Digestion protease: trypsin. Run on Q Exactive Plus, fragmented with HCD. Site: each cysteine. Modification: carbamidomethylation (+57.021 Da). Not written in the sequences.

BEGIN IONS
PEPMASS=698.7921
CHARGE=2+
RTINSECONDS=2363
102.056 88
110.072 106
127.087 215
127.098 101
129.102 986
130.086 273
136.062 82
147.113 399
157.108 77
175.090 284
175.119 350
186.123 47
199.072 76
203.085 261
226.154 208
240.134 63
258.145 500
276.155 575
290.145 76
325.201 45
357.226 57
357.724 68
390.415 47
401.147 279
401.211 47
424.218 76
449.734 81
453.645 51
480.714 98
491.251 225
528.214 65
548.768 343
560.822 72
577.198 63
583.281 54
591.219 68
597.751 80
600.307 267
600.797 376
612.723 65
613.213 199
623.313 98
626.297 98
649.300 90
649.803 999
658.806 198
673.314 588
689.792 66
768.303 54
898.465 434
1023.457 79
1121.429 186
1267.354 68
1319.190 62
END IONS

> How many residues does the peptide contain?
Peptide length = 13 residues.

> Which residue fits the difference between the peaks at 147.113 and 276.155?
Between the peaks lies a gap of 129.042, matching glutamate (E), for which the residue mass is 129.043.

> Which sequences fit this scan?
AMDT[Phospho]PKPAGGDEK
Match probability: 99%

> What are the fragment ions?
102.056 Imm-E, 129.102 y1-H2O, 130.086 y1-NH3, 147.113 y1, 175.090 a2, 203.085 b2, 226.154 int PK, 258.145 y2-H2O, 276.155 y2, 401.147 b4-H3PO4, 401.211 y8^2+, 449.734 y9^2+, 491.251 y10-H3PO4^2+, 548.768 y11-H3PO4^2+, 597.751 y11^2+, 626.297 b6-H3PO4, 649.803 precursor-H3PO4^2+, 673.314 y7, 689.792 precursor-H2O^2+, 898.465 y9, 1023.457 b11-H3PO4, 1121.429 b11

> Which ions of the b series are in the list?
b2 and b11.

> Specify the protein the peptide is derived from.
Proliferation marker protein Ki-67 (MKI67, P46013), residues 2265 to 2277.

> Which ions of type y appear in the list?
y1, y2, y7, y8, y9 and y11.